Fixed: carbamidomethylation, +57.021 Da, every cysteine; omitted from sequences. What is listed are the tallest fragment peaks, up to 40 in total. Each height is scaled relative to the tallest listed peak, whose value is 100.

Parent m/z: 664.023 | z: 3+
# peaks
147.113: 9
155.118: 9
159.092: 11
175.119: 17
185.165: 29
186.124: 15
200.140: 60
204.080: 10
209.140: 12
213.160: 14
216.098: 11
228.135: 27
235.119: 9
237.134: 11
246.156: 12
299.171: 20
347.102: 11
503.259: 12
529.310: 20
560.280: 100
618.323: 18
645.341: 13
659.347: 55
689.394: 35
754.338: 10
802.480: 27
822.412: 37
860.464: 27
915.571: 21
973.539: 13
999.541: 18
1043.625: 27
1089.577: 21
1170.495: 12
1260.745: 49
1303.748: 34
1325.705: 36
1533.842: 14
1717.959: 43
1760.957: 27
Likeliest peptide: VLCADQPLSIQVHPNK(+43.01)K [speculative, 35%]; or other [fair, 65%]
Identified fragments:
147.113  y1
185.165  a2
213.160  b2
529.310  y4
1303.748  y11

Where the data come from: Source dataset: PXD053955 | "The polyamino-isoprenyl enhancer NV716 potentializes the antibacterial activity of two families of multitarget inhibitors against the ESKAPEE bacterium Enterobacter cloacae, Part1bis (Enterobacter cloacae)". The sample was prepared from Enterobacter cloacae. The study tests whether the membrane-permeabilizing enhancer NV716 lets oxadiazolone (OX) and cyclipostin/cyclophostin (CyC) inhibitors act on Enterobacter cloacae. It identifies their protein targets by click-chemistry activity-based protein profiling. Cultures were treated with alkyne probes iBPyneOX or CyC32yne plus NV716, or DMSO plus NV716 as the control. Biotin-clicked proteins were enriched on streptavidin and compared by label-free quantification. The protein sample was treated with trypsin for digestion. The mass spectrometer used for acquisition was Q Exactive Plus. Charge deconvolution was applied to those fragments whose charge was readable.